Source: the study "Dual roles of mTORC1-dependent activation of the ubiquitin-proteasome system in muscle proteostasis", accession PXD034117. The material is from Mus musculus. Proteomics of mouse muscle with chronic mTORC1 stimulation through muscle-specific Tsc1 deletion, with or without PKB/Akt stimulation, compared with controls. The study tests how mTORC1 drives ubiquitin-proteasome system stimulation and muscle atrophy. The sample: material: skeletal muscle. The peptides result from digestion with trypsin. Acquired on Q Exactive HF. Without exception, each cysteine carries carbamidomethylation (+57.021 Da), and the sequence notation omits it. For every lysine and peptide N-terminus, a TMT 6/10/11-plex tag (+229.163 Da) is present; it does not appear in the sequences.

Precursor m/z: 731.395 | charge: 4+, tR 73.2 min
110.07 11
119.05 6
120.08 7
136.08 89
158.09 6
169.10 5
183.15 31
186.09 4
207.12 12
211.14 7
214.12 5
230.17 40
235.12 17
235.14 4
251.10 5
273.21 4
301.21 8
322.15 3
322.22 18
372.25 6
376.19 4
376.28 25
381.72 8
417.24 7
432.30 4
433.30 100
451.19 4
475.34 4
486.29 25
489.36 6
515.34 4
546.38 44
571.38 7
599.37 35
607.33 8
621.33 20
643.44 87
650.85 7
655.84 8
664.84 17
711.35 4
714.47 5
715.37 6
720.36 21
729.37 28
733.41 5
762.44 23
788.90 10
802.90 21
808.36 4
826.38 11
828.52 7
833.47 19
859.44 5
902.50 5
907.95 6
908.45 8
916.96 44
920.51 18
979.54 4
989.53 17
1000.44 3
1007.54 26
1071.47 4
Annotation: {"immonium H": 110.07, "immonium F": 120.08, "immonium Y": 136.08, "internal AN-CO": 158.09, "internal AP": 169.10, "internal PI-CO": 183.15, "internal AN": 186.09, "internal PH-CO": 207.12, "internal PI": 211.14, "internal VN": 214.12, "cleaved tag": 230.17, "internal PH": 235.12, "a1": 273.21, "b1": 301.21, "internal SPH": 322.15, "y4^2": 322.22, "b2": 372.25, "internal FLD": 376.19, "y1": 376.28, "y2": 433.30, "internal PHSE": 451.19, "b3": 486.29, "y3": 546.38, "a4": 571.38, "b4": 599.37, "b10^2": 621.33, "y4": 643.44, "b11-H2O^2": 655.84, "b11^2": 664.84, "internal PHSEFL": 711.35, "y5": 714.47, "b12-H2O^2": 720.36, "b12^2": 729.37, "b5": 762.44, "b13^2": 802.90, "y6": 828.52, "b6": 833.47, "b14^2": 859.44, "b7-H2O": 902.50, "b15-H2O^2": 907.95, "b15-NH3^2": 908.45, "b15^2": 916.96, "b7": 920.51, "a8": 979.54, "b8-H2O": 989.53, "b8": 1007.54}
Peptide: AANLYASSPHSEFLDYVNAPIGK
Confidence: very high, 99%
Other contenders: none
Modified residues: only the fixed ones
Molecular formula: C128[13C]8H206N30[15N]2O39
Monoisotopic mass: 2921.5329 Da
Bonds covered: 20 of 22
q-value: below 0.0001
Stretches of unproven order: P9-H10, Y16-V17